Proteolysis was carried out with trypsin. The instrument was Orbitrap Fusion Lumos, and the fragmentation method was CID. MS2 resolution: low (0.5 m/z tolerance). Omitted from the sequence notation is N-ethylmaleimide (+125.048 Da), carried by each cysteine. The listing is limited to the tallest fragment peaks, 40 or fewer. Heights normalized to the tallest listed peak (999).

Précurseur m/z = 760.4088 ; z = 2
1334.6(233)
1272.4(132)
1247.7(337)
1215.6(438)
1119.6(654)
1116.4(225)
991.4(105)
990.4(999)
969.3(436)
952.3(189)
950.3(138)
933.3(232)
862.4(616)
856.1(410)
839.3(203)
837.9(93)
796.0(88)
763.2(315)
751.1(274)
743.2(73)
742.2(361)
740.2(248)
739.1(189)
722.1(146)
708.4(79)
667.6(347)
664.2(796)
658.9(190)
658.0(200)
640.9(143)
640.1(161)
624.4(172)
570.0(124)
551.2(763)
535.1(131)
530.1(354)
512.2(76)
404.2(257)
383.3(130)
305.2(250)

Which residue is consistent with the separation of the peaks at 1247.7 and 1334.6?
The gap comes to 86.9. The residue that fits is serine (S), residue mass 87.0.

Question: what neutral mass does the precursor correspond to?
1518.803 Da, obtained as 2 × (m/z − 1.00728).

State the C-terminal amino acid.
The residue is lysine (K).

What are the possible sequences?
  NASQEGAVVLFVGTK: 99%

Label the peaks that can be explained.
- y3, 305.2
- y4, 404.2
- b5-H2O, 512.2
- b5, 530.1
- y5, 551.2
- b6-NH3, 570.0
- y12++, 624.4
- b7-H2O, 640.1
- b7, 658.0
- y6, 664.2
- y13++, 667.6
- b8-H2O, 739.1
- b8-NH3, 740.2
- parent-H2O++, 751.1
- y7, 763.2
- b9-NH3, 839.3
- b9, 856.1
- y8, 862.4
- y9, 933.3
- b10-NH3, 952.3
- b10, 969.3
- y10, 990.4
- y10 M+1, 991.4
- b11, 1116.4
- y11, 1119.6
- b12, 1215.6
- y12, 1247.7
- b13, 1272.4
- y13, 1334.6